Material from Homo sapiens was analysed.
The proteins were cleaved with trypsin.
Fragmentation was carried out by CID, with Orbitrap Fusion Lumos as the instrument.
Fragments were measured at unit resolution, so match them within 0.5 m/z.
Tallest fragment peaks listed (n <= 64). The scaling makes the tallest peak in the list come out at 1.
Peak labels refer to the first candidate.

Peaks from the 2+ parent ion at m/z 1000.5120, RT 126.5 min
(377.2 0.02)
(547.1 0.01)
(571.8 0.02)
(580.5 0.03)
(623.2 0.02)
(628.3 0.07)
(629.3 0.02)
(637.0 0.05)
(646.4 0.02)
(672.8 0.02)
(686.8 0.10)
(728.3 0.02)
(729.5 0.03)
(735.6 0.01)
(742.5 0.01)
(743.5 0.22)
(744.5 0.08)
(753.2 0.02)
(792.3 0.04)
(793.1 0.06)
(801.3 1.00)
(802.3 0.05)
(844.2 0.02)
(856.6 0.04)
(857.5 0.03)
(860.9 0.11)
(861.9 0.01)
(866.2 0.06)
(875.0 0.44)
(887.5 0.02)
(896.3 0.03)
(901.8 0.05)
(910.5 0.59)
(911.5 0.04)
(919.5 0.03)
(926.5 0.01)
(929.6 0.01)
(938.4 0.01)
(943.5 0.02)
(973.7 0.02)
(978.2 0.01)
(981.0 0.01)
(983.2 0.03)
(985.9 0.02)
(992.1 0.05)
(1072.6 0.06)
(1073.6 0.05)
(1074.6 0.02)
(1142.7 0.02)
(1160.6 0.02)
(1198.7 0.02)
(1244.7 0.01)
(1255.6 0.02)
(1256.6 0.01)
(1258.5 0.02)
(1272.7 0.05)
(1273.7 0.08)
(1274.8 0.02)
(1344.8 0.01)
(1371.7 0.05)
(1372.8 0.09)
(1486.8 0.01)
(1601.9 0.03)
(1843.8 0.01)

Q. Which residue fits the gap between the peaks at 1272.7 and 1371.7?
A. The gap comes to 99.0. The residue that fits is valine (V), residue mass 99.1.

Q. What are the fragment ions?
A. y6 = 728.3; y12 = 1372.8; b3 = 628.3; b4 = 743.5; b5 = 856.6; b7 = 1072.6; b8^2 = 580.5; b9 = 1272.7; b9^2 = 637.0; b10 = 1371.7; b10^2 = 686.8; b12^2 = 801.3; b9-NH3 = 1255.6; b14^2 or y8-H2O = 910.5; b4+i = 744.5; b5+i = 857.5; b7+i = 1073.6; b9-NH3+i = 1256.6

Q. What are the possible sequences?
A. [TMT6plex]-RLEDLSESIVNDFAY
ID confidence: 0.99
Runners-up: -